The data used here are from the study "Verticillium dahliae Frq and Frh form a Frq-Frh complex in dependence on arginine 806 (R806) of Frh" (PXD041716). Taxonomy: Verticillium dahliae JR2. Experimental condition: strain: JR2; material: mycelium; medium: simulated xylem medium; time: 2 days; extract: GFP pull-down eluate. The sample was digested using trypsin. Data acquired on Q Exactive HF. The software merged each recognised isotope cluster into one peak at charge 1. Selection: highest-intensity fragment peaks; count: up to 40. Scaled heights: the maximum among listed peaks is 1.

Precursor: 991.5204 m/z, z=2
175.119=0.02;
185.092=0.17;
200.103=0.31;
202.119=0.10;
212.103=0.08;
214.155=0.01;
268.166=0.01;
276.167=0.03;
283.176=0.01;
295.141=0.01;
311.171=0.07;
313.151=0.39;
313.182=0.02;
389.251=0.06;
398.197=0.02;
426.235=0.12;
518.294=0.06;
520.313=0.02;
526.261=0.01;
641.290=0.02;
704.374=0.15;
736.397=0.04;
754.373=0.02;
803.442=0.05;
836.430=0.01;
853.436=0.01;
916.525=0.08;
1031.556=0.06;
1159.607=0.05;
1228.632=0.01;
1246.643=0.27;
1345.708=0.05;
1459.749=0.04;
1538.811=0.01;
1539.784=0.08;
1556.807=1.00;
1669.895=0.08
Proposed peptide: (+42.01)-AAQLPNVSQDLVWELTR
Confidence: secure, 99%
Also possible: -
Modified residues: acetylation on the N-terminus; Mass error: -0.3 ppm; Explained intensity: 93%; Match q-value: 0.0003; Organism: Verticillium dahliae; Order not shown by the fragments: A1-A2
Fragment assignments: 175.119 [y1]; 276.167 [y2]; 389.251 [y3]; 518.294 [y4]; 704.374 [y5]; 803.442 [y6]; 916.525 [y7]; 1031.556 [y8]; 1159.607 [y9]; 1246.643 [y10]; 1345.708 [y11]; 1459.749 [y12]; 1556.807 [y13]; 1669.895 [y14]; 185.092 [b2]; 313.151 [b3]; 426.235 [b4]; 736.397 [b7]; 1228.632 [y10-H2O]; 1538.811 [y13-H2O]; 1539.784 [y13-NH3]; 295.141 [b3-H2O]; 200.103 [int AQ]; 212.103 [int PN]; 311.171 [int PNV]; 526.261 [int PNVSQ]; 641.290 [int PNVSQD]